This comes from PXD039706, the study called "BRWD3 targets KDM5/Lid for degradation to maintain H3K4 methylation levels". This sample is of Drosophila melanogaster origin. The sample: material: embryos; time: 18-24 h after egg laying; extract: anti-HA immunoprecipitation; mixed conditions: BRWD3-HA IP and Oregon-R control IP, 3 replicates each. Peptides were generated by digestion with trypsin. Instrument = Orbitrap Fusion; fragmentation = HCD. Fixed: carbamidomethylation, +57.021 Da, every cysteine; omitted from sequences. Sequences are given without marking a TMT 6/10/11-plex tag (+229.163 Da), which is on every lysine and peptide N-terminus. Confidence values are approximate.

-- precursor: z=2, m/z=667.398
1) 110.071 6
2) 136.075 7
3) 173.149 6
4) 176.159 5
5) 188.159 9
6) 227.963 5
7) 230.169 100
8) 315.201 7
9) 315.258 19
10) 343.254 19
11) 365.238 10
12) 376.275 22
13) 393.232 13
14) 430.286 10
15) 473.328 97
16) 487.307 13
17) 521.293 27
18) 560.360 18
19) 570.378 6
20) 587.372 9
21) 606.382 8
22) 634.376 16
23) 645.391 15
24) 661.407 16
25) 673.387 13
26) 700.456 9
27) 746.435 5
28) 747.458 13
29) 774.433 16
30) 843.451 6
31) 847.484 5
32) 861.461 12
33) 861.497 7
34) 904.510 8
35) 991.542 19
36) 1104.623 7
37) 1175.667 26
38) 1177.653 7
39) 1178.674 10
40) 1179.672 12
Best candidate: ISGWTSPK
Confidence: 0.99
Other possibilities: none close
Modifications: only the fixed ones; Molecular formula: C56[13C]8H102N12[15N]2O16; Calculated monoisotopic mass: 1332.7807 Da; Matched intensity: 65%; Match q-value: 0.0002; Stretches of unproven order: none
Assigned peaks:
- 230.169: whole tag
- 315.258: a1
- 343.254: b1
- 376.275: y1
- 430.286: b2
- 473.328: y2
- 487.307: b3
- 560.360: y3
- 645.391: a4
- 661.407: y4
- 673.387: b4
- 746.435: a5
- 774.433: b5
- 843.451: b6-H2O
- 847.484: y5
- 861.461: b6
- 904.510: y6
- 991.542: y7